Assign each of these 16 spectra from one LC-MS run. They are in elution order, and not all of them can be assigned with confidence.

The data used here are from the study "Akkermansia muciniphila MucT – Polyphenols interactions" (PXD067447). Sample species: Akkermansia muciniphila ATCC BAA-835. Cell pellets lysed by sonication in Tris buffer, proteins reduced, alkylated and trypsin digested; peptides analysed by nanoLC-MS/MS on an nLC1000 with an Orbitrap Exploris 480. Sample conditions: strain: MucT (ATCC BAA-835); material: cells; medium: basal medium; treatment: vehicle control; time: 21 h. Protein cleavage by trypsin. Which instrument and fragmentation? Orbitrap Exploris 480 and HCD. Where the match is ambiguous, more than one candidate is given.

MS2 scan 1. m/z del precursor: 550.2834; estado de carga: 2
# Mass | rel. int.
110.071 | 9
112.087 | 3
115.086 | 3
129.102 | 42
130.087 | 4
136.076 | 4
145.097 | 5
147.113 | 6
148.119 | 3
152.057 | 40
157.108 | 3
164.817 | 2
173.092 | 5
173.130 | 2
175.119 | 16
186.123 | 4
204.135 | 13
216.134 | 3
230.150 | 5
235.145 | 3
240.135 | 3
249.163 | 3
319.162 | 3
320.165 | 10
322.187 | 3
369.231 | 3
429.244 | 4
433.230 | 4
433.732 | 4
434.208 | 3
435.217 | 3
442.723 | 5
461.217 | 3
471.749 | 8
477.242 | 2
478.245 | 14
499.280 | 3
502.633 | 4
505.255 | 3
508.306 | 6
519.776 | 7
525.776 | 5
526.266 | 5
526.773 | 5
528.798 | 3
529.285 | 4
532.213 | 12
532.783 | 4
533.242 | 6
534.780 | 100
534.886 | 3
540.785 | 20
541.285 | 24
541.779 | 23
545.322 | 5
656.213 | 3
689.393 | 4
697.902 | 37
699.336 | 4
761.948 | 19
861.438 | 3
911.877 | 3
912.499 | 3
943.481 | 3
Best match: unassigned

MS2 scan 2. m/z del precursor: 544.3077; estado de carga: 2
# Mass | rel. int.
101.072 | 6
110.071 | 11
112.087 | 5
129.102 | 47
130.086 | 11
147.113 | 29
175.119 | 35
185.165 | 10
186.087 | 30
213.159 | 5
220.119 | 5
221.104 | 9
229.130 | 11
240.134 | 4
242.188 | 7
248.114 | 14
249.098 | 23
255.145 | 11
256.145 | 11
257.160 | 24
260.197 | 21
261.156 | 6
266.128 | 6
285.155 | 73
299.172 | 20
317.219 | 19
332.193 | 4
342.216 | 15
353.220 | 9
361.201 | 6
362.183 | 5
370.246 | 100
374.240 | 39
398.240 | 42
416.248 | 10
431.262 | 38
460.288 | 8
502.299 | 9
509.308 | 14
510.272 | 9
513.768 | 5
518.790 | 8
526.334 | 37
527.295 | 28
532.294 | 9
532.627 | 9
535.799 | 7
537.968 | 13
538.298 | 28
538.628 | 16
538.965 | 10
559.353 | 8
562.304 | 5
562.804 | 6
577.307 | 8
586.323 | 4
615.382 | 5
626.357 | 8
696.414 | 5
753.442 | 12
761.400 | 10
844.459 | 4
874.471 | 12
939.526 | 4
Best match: SEQKLLQNK [low]
Ions assigned: immonium Q 101.072 | y1-H2O 129.102 | y1-NH3 130.086 | y1 147.113 | y2 261.156 | y4 502.299 | precursor-NH3++ 535.799 | b5 586.323 | y5 615.382

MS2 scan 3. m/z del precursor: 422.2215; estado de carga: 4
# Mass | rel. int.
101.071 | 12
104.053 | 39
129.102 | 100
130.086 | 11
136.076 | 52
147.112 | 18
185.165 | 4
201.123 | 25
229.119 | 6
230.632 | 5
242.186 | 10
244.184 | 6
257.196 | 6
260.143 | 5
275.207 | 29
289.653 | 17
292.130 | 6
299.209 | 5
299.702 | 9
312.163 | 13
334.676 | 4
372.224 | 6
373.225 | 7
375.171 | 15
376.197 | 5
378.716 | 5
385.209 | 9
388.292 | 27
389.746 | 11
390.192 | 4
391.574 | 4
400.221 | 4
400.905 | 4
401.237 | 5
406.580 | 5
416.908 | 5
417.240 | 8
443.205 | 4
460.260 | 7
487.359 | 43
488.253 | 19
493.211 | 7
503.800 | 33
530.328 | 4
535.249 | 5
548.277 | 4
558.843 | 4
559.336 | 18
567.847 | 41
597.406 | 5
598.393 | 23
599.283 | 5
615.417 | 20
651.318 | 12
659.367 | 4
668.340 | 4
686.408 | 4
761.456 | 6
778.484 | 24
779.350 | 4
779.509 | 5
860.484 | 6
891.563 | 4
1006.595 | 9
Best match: unassigned
Seems to contain ions of: MKDIYQVIKK (3+), giving y1 147.112 | b2 260.143 | y2 275.207 | b3 375.171 | y3 388.292 | y4 487.359 | b4 488.253 | y5 615.417 | b5 651.318 | y6 778.484 | y7 891.563 | y8 1006.595

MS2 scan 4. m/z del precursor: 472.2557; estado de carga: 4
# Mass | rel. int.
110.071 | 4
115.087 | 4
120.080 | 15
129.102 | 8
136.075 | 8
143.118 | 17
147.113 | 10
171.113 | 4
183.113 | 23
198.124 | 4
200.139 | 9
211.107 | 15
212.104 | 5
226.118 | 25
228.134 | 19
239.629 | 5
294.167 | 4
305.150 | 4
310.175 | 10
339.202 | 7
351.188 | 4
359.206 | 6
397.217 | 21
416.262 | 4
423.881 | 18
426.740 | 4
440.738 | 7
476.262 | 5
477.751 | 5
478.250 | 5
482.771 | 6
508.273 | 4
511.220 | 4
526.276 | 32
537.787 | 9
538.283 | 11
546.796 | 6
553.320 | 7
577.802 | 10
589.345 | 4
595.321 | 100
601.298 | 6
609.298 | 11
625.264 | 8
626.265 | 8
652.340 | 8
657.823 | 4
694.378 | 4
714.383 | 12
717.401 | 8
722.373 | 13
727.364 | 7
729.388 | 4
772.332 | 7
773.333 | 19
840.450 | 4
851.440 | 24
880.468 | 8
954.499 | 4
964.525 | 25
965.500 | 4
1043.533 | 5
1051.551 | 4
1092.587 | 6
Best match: none found
Seems to contain ions of: LNPQIHLQYYK (3+), giving y1 147.113 | b2 228.134 | y2 310.175 | y4 601.298 | y5 714.383 | y6 851.440 | y7 964.525 | y8 1092.587

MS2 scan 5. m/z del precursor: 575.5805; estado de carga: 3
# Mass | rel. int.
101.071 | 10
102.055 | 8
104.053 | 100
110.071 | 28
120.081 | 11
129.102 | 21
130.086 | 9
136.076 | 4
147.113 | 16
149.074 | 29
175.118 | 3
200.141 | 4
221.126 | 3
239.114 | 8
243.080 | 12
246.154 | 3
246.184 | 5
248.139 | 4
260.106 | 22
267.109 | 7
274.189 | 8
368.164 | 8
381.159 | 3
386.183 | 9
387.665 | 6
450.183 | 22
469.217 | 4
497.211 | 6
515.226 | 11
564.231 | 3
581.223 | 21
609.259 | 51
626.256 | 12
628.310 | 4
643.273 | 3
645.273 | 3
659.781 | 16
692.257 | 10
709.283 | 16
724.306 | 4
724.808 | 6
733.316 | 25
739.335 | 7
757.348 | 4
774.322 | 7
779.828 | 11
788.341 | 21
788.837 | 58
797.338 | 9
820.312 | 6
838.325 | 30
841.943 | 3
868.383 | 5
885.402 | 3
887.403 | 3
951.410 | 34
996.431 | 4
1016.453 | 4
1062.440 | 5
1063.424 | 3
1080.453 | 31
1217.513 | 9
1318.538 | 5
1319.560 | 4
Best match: unknown

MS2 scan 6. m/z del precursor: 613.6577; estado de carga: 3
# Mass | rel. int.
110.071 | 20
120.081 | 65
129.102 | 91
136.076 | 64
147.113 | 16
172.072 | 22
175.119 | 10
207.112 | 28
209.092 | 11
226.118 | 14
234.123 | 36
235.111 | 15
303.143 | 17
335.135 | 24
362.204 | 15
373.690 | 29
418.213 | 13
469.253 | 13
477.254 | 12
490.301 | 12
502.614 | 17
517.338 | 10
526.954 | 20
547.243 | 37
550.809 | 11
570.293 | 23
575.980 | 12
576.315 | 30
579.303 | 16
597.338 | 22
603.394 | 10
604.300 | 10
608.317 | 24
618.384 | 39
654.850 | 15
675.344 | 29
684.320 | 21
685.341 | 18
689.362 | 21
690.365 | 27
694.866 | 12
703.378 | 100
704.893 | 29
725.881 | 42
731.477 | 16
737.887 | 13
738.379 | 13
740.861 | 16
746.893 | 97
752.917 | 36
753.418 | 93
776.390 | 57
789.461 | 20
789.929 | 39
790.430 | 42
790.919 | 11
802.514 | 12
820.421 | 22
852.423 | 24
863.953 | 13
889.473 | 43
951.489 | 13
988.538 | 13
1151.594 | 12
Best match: NGYPPIAEAIKHWQSK [low]
Ions assigned: immonium H 110.071 | y1-H2O 129.102 | immonium Y 136.076 | y1 147.113 | b2 172.072 | b3 335.135 | y3 362.204 | y5 685.341 | y13++ 752.917
Further peaks fit a co-eluting peptide: NFKAEVYVLTKEEGGR (3+), giving y1 175.119 | y5 547.243 | y6 675.344 | b6 689.362 | y7 776.390 | b7 852.423 | y8 889.473 | b8 951.489 | y9 988.538

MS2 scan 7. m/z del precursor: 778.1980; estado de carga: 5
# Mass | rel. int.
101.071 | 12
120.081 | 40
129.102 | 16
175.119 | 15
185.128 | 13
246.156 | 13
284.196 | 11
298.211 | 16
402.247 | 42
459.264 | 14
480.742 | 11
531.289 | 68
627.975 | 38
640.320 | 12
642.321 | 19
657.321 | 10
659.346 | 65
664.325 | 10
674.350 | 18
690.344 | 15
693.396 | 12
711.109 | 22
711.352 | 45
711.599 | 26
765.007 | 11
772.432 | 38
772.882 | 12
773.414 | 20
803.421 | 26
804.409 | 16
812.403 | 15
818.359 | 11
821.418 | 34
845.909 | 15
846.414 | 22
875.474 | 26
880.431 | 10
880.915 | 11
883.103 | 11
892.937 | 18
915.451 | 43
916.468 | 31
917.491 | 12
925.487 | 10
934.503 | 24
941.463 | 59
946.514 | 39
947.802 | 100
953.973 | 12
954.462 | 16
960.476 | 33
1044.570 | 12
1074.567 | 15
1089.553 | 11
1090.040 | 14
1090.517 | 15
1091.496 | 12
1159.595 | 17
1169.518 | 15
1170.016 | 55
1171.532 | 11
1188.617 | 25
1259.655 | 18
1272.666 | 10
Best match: no peptide assigned

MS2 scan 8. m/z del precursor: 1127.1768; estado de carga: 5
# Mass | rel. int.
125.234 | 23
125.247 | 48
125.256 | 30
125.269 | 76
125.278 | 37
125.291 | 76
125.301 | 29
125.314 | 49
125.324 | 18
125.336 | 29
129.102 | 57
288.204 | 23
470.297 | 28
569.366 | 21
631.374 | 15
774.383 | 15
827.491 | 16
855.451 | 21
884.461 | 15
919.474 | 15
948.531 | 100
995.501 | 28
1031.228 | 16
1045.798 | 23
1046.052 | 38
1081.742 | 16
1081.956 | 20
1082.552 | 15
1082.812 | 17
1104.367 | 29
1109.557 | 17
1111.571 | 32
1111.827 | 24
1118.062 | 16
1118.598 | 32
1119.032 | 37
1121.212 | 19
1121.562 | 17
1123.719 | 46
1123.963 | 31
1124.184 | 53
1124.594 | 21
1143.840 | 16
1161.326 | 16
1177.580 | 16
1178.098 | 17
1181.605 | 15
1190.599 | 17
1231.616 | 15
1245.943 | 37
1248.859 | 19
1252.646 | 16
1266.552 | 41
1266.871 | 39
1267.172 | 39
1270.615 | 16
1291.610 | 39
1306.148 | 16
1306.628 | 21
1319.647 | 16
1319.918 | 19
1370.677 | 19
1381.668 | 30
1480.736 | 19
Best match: unassigned

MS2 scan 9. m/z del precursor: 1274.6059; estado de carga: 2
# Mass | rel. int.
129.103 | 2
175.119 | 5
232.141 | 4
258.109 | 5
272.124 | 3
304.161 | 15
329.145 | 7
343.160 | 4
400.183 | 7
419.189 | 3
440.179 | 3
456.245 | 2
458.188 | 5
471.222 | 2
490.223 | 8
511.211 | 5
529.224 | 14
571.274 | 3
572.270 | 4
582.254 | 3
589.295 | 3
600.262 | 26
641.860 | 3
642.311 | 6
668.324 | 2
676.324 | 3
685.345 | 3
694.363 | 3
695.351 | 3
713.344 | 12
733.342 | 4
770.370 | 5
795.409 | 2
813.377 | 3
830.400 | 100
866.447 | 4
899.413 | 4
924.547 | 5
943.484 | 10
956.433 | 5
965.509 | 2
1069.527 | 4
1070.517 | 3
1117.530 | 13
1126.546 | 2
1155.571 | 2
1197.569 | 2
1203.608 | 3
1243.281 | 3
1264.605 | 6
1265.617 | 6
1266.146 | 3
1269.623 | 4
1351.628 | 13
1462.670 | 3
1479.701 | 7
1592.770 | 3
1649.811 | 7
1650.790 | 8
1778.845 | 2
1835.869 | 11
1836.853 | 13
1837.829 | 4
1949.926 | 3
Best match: GDVEQAAGEYLIRDHGKEEFER [low]
Ions assigned: y1 175.119 | b3 272.124 | y2 304.161 | b5-H2O 511.211 | b5 529.224 | a6 572.270 | b6-H2O 582.254 | b6 600.262

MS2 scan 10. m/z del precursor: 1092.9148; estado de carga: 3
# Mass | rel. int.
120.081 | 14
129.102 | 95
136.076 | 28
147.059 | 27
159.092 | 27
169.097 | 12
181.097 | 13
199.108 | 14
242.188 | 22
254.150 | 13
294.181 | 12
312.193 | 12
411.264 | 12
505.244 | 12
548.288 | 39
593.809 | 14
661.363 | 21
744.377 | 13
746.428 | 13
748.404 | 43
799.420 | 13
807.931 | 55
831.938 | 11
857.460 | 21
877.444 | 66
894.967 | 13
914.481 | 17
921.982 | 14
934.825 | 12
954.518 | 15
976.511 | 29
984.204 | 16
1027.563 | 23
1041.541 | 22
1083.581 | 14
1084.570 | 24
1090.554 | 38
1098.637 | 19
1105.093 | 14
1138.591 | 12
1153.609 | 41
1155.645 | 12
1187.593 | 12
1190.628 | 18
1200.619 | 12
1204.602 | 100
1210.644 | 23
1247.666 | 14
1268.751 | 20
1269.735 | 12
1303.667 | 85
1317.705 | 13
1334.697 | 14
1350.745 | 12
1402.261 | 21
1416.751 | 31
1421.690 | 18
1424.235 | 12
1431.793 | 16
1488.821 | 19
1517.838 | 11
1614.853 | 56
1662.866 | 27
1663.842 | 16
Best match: none found

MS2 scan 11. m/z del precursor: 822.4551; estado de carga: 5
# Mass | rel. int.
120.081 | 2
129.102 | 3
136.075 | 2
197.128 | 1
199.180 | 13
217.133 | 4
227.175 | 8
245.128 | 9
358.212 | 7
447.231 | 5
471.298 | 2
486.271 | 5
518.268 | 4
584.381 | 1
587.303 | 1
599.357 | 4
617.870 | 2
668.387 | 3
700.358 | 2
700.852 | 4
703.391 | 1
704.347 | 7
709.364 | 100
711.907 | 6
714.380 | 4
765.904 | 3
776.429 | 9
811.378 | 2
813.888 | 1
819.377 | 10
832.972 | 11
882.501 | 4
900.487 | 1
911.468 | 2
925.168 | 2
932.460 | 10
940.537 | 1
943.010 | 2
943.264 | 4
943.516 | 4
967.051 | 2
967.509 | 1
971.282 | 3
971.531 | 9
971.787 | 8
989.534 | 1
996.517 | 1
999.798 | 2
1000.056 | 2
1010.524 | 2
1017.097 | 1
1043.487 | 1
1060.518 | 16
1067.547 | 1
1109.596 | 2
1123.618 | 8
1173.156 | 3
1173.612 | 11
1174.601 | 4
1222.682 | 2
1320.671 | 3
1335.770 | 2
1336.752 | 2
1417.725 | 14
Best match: unassigned
Seems to contain ions of: IIPFIQLDWAGNTR (2+), giving b2 227.175 | y4 447.231 | b4 471.298 | y5 518.268 | b5 584.381 | y6 704.347 | y7 819.377 | y8 932.460 | y9 1060.518 | y11 1320.671 | y12 1417.725

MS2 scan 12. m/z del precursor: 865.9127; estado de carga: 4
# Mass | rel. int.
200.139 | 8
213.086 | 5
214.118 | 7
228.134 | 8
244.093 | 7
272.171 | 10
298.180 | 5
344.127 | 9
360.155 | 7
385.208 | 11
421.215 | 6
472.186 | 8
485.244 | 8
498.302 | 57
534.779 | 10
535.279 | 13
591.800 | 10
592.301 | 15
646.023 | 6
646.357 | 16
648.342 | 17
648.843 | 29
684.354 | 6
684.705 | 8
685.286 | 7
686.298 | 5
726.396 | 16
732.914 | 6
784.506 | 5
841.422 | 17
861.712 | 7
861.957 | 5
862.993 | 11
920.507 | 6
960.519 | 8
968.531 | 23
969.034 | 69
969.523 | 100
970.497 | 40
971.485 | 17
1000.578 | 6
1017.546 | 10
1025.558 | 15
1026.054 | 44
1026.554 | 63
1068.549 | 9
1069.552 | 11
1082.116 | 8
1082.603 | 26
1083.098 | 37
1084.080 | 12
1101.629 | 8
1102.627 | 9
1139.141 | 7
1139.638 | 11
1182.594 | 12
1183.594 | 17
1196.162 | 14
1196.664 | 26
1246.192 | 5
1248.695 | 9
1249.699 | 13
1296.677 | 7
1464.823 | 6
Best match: no confident match
Seems to contain ions of: RLDIPMDQVNLLNPDFLSKFTSETGKILPR (4+), giving y2 272.171 | b4 498.302 | b6 726.396 | y7 784.506 | b7 841.422 | y9 1000.578 | b9 1068.549 | y10 1101.629 | b10 1182.594 | y11 1248.695

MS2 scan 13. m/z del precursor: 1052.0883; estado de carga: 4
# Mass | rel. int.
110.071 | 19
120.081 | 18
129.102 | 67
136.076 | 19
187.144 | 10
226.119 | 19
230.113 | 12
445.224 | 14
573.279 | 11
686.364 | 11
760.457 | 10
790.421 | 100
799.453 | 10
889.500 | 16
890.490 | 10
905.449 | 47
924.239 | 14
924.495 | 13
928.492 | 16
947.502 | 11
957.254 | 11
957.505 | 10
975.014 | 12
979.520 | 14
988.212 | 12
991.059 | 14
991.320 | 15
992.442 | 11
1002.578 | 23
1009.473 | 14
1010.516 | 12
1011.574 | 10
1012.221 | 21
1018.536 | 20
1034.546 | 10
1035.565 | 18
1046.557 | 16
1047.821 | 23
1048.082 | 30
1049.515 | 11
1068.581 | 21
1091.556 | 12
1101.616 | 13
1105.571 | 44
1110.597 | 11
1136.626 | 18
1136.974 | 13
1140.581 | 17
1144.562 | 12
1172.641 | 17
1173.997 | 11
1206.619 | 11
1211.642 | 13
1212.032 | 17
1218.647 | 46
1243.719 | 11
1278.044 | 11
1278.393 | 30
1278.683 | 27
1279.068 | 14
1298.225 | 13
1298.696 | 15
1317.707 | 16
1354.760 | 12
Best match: no peptide assigned

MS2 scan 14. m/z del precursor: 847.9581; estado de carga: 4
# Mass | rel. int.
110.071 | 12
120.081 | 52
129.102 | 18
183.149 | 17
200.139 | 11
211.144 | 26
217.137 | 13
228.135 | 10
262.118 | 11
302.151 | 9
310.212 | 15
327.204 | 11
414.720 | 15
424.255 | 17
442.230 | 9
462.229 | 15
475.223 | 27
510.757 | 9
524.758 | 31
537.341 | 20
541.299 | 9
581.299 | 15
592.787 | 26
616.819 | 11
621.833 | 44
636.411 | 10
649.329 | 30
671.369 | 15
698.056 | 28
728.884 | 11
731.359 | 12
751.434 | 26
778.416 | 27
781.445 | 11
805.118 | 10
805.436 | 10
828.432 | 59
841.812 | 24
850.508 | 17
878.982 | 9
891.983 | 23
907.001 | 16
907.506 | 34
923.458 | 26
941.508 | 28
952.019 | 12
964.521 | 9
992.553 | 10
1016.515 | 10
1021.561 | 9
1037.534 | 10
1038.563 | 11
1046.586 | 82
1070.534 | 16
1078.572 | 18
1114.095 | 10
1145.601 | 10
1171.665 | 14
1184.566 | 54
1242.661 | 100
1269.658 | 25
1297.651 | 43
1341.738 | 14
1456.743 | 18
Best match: unidentified

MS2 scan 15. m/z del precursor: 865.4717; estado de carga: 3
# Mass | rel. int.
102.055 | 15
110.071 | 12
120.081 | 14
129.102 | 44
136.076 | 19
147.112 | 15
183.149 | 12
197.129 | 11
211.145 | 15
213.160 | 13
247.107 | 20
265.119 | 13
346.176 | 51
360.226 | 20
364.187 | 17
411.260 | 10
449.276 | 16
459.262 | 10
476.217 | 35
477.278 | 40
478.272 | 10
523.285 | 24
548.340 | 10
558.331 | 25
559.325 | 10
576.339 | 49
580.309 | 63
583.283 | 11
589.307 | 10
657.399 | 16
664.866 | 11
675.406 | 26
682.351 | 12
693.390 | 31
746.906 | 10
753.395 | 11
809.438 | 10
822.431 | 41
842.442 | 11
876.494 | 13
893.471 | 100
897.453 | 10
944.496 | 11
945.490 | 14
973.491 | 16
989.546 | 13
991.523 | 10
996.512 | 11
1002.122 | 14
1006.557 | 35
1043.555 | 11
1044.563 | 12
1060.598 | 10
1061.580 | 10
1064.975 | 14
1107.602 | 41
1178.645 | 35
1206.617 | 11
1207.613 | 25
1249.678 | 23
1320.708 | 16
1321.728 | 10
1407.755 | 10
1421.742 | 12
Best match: AEPDGILIRNLGAAQYFRHSPLR [low]
Ions assigned: immonium E 102.055 | immonium H 110.071 | immonium F 120.081 | immonium Y 136.076 | b8 809.438 | y15++ 893.471 | y17++ 1006.557 | b10-H2O 1061.580 | b12 1249.678 | b13 1320.708
Further peaks fit a co-eluting peptide: YTVLVVGSGLAGASAAATLAELGYNVK (3+), giving y1 147.112 | y4 523.285 | y6 693.390 | y7 822.431 | b11 1060.598

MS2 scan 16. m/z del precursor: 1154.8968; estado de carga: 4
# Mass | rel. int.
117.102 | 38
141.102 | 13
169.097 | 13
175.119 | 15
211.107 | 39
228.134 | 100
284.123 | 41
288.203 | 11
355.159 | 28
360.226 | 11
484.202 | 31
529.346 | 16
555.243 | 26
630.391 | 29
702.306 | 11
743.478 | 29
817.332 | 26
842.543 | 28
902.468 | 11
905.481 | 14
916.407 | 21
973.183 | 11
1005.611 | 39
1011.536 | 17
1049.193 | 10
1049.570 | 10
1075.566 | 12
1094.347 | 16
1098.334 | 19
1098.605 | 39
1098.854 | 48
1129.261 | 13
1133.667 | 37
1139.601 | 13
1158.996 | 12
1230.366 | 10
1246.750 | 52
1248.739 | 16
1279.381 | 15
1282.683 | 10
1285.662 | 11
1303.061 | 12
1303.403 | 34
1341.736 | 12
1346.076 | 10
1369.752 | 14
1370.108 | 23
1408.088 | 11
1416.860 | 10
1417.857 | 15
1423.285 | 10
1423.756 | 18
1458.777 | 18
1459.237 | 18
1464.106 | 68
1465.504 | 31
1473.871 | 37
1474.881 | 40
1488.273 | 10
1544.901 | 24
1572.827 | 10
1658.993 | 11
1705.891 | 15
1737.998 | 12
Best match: no peptide assigned